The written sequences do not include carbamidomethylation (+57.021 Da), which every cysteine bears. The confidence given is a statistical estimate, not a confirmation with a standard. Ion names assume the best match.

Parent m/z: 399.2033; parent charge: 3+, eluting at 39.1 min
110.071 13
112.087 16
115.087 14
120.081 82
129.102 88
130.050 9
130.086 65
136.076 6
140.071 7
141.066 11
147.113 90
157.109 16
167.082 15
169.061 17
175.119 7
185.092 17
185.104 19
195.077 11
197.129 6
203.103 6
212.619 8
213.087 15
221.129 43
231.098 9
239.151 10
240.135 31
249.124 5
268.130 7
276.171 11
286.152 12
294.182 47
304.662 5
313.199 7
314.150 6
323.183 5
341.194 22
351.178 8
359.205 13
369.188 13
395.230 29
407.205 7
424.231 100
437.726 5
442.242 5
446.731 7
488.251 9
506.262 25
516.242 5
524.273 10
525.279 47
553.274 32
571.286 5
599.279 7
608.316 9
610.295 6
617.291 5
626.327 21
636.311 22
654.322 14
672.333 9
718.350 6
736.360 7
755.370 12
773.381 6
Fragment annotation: 147.113 [y1 +K]; 294.182 [y2 +F]; 395.230 [y3 +T]; 524.273 [y4 +E]; 442.242 [b4]; 571.286 [b5 +E]; 672.333 [b6 +T]; 129.102 [y1-H2O]; 130.086 [y1-NH3]; 276.171 [y2-H2O]; 506.262 [y4-H2O]; 736.360 [y6-H2O]; 446.731 [y7-H2O^2+]; 169.061 [b2-H2O]; 268.130 [b3-H2O]; 424.231 [b4-H2O]; 212.619 [b4-H2O^2+]; 553.274 [b5-H2O]; 654.322 [b6-H2O]; 516.242 [b9-H2O^2+]; 203.103 [internal ET-CO]; 213.087 [internal ET-H2O]; 221.129 [internal TF-CO]; 231.098 [internal ET]; 249.124 [internal TF]; 286.152 [internal RE]; 313.199 [internal GVR]; 112.087 [imm(R-NH3)]; 120.081 [imm(F)]
Candidate peptides:
* EGVRETETFK 99%
Modifications: none | Elemental formula: C51H82N14O19 | Bond coverage: 6 of 9 | From protein: Alkaline shock response membrane anchor protein AmaP (HMPREF0397_1888, D5RFA3) | Species: Fusobacterium nucleatum | Residues whose order the peaks leave open: E1-R4

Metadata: Taxonomy: Fusobacterium nucleatum subsp. nucleatum ATCC 23726. Conditions of this sample: strain: ATCC 23726; material: cells; genome: NZ_CP028109.1. Cleaved with trypsin. Instrument used: Orbitrap Fusion. Fragmentation used: HCD.